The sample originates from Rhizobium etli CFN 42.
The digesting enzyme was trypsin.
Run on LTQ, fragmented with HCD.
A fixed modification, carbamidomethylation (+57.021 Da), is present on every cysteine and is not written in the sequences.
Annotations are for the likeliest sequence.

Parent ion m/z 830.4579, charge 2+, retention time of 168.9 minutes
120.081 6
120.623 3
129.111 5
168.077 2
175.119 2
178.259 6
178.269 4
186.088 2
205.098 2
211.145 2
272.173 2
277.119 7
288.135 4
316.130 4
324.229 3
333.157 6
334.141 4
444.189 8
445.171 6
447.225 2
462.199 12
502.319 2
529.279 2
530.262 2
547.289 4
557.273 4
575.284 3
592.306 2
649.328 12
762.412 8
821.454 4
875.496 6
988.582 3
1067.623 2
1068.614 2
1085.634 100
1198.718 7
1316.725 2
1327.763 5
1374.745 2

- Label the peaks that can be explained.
  y1 (175.119) | y6 (592.306) | y7 (649.328) | y8 (762.412) | y9 (875.496) | y10 (988.582) | y11 (1085.634) | y12 (1198.718) | y13 (1327.763) | b2 (186.088) | b3 (333.157) | b4 (462.199) | b5 (575.284) | b10 (1068.614) | y4-NH3 (447.225) | y11-H2O (1067.623) | b2-H2O (168.077) | b3-NH3 (316.130) | b4-H2O (444.189) | b4-NH3 (445.171) | b5-H2O (557.273) | a5 (547.289) | prec-H2O^2+ (821.454) | int GF (205.098) | int IP (211.145) | int FE (277.119) | int IPL (324.229) | int GFE (334.141) | imm F (120.081)

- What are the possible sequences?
  QGFEIPLLIGGATTSR - 0.99

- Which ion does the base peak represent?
  Peak at m/z 1085.634, assigned y11: the last 11 residues (PLLIGGATTSR), charge 1+.